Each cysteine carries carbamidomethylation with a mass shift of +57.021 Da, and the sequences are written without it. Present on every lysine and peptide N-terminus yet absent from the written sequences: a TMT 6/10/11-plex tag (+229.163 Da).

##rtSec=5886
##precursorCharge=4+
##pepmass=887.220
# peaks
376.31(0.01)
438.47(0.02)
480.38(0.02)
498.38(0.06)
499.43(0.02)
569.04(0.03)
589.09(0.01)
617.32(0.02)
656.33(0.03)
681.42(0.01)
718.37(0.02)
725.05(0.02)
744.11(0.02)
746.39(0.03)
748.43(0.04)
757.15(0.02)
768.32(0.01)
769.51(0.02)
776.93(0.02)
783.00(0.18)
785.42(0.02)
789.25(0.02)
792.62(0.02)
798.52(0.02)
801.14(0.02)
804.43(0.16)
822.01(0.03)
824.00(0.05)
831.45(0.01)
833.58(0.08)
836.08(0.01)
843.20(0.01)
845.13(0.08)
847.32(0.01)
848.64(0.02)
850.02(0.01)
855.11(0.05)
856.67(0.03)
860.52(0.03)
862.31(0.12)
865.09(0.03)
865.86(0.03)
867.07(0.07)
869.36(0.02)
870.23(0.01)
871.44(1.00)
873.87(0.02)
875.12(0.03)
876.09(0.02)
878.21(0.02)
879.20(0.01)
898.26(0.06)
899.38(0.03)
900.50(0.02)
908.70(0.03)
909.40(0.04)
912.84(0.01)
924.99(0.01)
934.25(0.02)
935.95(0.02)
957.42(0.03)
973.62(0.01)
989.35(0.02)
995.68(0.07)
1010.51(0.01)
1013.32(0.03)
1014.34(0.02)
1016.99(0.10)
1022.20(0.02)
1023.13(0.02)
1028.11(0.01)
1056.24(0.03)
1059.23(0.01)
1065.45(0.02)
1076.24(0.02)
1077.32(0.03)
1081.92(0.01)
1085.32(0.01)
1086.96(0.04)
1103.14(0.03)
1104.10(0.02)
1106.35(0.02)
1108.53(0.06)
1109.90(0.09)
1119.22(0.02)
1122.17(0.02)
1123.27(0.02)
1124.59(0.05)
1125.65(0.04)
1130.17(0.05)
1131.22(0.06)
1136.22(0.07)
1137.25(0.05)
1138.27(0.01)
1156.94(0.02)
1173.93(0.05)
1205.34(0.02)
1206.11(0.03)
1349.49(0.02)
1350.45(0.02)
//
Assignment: SYHEEFNPPKEPM[Oxidation]KDDITGEPLIR - 0.99
Chemical formula: C150[13C]12H252N35[15N]3O48S; Monoisotopic mass: 3544.8481 Da; Share of listed intensity explained: 18%; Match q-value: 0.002; Protein match: Adenylate kinase 2, mitochondrial (AK2, P54819); Position in protein: 151-174; Taxon: Homo sapiens; Neutral mass: 3544.851 Da; Order not fixed by the main ion series: S1-E5, F6-N7, K10-P12, M13-D15, T18-R24
Assignments: 785.42 [y7], 898.26 [y8], 1013.32 [y9], 1108.53 [y15++], 804.43 [y17+++], 875.12 [b5], 1136.22 [b7], 957.42 [b12++], 845.13 [b15+++], 1016.99 [b20+++ or y22-H2O+++], 876.09 [b5 13C], 899.38 [y8 13C], 1014.34 [y9 13C], 1137.25 [b7 13C]

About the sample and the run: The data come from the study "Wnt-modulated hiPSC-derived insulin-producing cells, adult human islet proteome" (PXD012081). The origin of the sample is Homo sapiens. Conditions of this sample: run type: fraction series; material: hiPSC-derived pancreatic endocrine cells and adult pancreatic islets (mixed in TMT pool); extract: basic pH reversed-phase peptide fraction. Proteolysis: trypsin. Setup: Orbitrap Fusion, CID. The fragment scans are low resolution (about ±0.5 m/z).